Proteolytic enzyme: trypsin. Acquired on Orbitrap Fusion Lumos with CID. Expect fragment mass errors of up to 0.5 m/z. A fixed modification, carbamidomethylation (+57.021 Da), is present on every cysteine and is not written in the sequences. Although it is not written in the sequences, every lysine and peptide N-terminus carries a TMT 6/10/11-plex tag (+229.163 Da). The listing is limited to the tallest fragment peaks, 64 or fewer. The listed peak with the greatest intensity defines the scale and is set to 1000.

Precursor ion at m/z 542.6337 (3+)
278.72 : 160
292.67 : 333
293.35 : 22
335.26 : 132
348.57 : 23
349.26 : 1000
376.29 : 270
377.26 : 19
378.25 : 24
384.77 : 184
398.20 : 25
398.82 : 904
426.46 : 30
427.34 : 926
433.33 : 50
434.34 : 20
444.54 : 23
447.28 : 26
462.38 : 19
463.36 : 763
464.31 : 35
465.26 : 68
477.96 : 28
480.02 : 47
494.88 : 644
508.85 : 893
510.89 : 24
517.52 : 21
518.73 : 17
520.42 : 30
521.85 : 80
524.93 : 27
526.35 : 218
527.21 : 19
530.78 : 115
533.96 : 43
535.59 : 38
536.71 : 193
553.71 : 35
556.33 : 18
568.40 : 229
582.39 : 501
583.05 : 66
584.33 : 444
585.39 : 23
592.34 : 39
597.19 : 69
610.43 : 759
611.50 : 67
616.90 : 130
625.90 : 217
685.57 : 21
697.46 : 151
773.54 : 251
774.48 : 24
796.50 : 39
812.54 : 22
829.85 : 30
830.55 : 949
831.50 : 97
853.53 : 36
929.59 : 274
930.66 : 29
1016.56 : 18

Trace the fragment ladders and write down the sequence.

The precursor's neutral mass is 1624.879 Da, given m/z 542.6337 and charge 3+.

The y ladder begins at 19.018 (water plus a proton) and is read from the C-terminus:
y1 376.29: +357.27 = K(+229.16)
y2 463.36: +87.07 = S
y3 610.43: +147.07 = F
y4 773.54: +163.11 = Y
y5 830.55: +57.01 = G
y6 929.59: +99.04 = V
From the last y ion up to MH+: 696.30 = an unresolved gap

b series, reading in from the N-terminus, initial value a proton (1.007):
b2 447.28: +446.27 = possibly C(+57.02) + G, after taking off the terminal +229.16 (order not shown)
b3 584.33: +137.05 = H
b4 697.46: +113.13 = L/I
b5 796.50: +99.04 = V
b6 853.53: +57.03 = G
b7 1016.56: +163.03 = Y
Delta mass, final b ion to full peptide (MH+ minus water): 591.32 = an unresolved gap

Together the steps give [446.27]HLVGYFSK, with each open stretch written as its mass. Each L may be isoleucine.

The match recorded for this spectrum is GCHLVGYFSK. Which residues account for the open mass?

The gap of 446.27 is (tmt)-GC(cam), calculated 446.215.
Peptide mass: 1624.880 Da (calculated).

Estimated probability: 99%
Assigned peaks: 292.67 = b3++, 349.26 = b4++, 376.29 = y1, 377.26 = y1 iso1, 398.82 = b5++, 427.34 = b6++, 447.28 = b2, 463.36 = y2, 464.31 = y2 iso1, 465.26 = y6++, 508.85 = b7++, 521.85 = y7++, 536.71 = precursor-H2O+++, 556.33 = a3, 582.39 = b8++, 584.33 = b3, 585.39 = b3 iso1, 610.43 = y3, 611.50 = y3 iso1, 616.90 = b9-H2O++, 625.90 = b9++, 697.46 = b4, 773.54 = y4, 774.48 = y4 iso1, 796.50 = b5, 812.54 = y5-H2O, 830.55 = y5, 831.50 = y5 iso1, 853.53 = b6, 929.59 = y6, 930.66 = y6 iso1, 1016.56 = b7